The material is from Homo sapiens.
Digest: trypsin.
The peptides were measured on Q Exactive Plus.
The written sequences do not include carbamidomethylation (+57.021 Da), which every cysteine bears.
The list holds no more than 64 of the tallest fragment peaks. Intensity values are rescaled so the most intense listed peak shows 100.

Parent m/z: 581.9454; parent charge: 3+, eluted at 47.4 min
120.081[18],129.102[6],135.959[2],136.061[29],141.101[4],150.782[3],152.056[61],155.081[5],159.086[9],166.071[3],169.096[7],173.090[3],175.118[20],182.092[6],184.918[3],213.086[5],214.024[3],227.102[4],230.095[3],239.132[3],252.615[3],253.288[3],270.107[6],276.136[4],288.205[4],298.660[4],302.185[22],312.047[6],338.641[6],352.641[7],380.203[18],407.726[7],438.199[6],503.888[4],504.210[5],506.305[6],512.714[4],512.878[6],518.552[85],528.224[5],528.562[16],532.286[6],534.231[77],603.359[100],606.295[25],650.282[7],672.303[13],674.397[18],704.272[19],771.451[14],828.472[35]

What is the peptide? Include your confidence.
* PGRS(ph)PEPDGPAPAFLR: secure

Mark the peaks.
| m/z | ion |
|---|---|
| 175.118 | y1 |
| 288.205 | y2 |
| 506.305 | y4 |
| 603.359 | y5 |
| 302.185 | y5^2+ |
| 674.397 | y6 |
| 771.451 | y7 |
| 828.472 | y8 |
| 155.081 | b2 |
| 704.272 | b6 |
| 352.641 | b6^2+ |
| 380.203 | b4-H3PO4 |
| 239.132 | b5-H3PO4^2+ |
| 606.295 | b6-H3PO4 |
| 438.199 | b9-H3PO4^2+ |
| 141.101 | PA-CO internal |
| 169.096 | PA internal |
| 213.086 | PD internal |
| 227.102 | PE internal |
| 270.107 | PDG internal |
| 120.081 | Imm-F |